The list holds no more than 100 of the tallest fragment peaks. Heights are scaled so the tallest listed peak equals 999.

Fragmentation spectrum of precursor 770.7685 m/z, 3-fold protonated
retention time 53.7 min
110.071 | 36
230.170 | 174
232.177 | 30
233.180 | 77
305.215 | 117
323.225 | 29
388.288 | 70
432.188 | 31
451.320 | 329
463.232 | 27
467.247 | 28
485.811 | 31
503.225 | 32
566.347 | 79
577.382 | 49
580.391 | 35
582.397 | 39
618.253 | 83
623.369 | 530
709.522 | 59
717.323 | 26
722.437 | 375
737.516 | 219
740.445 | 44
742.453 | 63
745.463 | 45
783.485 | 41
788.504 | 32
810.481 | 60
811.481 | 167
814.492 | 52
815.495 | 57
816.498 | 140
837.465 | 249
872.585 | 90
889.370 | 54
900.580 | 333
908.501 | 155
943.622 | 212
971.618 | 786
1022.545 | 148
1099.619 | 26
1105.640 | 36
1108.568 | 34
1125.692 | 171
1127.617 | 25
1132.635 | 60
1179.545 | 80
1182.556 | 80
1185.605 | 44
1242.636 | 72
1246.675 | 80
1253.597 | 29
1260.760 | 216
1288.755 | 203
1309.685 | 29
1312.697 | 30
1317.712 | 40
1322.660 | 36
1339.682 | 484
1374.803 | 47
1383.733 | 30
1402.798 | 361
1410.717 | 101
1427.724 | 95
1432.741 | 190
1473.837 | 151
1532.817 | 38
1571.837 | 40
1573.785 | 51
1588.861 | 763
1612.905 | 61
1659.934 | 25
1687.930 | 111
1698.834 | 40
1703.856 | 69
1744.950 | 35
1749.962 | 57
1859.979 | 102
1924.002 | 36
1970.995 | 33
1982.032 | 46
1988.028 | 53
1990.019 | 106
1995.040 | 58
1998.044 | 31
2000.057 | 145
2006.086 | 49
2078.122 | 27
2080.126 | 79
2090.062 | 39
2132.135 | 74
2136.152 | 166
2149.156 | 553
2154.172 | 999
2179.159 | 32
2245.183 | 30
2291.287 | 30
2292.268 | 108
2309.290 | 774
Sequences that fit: {"[TMTpro]-K[TMTpro]YAPGYNADVGDK[TMTpro]": "99%"}
Modifications: a TMTpro tag on the N-terminus, a TMTpro tag on K1 and a TMTpro tag on K13 | Chemical formula: C86[13C]21H167N19[15N]6O30 | Precursor error: -0.0 ppm | Bonds covered: 12 of 12 | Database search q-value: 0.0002 | Stretches of unproven order: none
Annotated peaks:
b3	971.618
b9	1588.861
y3	623.369
y10	1339.682
y4	722.437
b7	1402.798
b2	900.580
y1	451.320
y5	837.465
b1	737.516
a6	1260.760
a3	943.622
b6	1288.755
b5	1125.692
y6	908.501
b8	1473.837
y7	1022.545
tag ion	305.215
b10	1687.930
b12	1859.979
y11	1410.717
a2	872.585
int. PGYNAD	618.253
y2	566.347
y9	1242.636
a1	709.522
y12	1573.785
a7	1374.803
y8	1185.605
b9-NH3	1571.837
y10-NH3	1322.660
b11	1744.950
int. PGYNA	503.225
int. PGYN	432.188
a10	1659.934

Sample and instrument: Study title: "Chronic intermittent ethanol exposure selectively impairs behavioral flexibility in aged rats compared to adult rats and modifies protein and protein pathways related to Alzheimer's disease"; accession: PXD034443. Material from Rattus norvegicus was analysed. Recorded for this sample: material: hippocampus; time: young adult (8 weeks old at start); tmt mix: ethanol gavage and water gavage rats; fraction: 9. Protein digestion was performed with trypsin. The experiment used Q Exactive HF as its mass spectrometer.